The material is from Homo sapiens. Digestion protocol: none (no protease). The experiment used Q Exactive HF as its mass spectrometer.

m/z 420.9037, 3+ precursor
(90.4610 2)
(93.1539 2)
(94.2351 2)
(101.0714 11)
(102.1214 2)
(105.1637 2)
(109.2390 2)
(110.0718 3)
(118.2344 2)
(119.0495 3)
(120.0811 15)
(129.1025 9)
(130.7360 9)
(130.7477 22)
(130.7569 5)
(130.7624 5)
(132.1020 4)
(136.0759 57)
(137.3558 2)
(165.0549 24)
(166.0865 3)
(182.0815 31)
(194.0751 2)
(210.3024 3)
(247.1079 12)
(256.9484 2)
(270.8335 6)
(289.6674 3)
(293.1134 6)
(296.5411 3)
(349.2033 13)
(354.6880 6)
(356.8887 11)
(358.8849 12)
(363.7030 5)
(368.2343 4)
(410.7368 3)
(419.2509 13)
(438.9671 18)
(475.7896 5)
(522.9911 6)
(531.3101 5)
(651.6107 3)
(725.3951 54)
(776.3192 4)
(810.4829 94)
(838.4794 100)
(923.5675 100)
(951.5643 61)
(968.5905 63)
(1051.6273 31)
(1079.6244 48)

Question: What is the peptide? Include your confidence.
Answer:
#1 QRRHFIIQY	99%

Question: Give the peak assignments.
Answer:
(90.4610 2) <none>
(93.1539 2) <none>
(94.2351 2) <none>
(101.0714 11) <a1>
(102.1214 2) <none>
(105.1637 2) <none>
(109.2390 2) <none>
(110.0718 3) <H immonium>
(118.2344 2) <none>
(119.0495 3) <none>
(120.0811 15) <F immonium>
(129.1025 9) <none>
(130.7360 9) <none>
(130.7477 22) <none>
(130.7569 5) <none>
(130.7624 5) <none>
(132.1020 4) <none>
(136.0759 57) <Y immonium>
(137.3558 2) <none>
(165.0549 24) <none>
(166.0865 3) <none>
(182.0815 31) <y1>
(194.0751 2) <none>
(210.3024 3) <none>
(247.1079 12) <none>
(256.9484 2) <none>
(270.8335 6) <none>
(289.6674 3) <b4^2+>
(293.1134 6) <y2-NH3>
(296.5411 3) <none>
(349.2033 13) <none>
(354.6880 6) <b5-NH3^2+>
(356.8887 11) <none>
(358.8849 12) <none>
(363.7030 5) <none>
(368.2343 4) <none>
(410.7368 3) <b6-H2O^2+>
(419.2509 13) <none>
(438.9671 18) <none>
(475.7896 5) <none>
(522.9911 6) <none>
(531.3101 5) <b8-H2O^2+>
(651.6107 3) <none>
(725.3951 54) <b5>
(776.3192 4) <none>
(810.4829 94) <a6>
(838.4794 100) <b6>
(923.5675 100) <a7>
(951.5643 61) <b7>
(968.5905 63) <none>
(1051.6273 31) <a8>
(1079.6244 48) <b8>

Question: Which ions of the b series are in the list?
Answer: b4, b5, b6, b7 and b8.

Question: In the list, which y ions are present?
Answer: y1.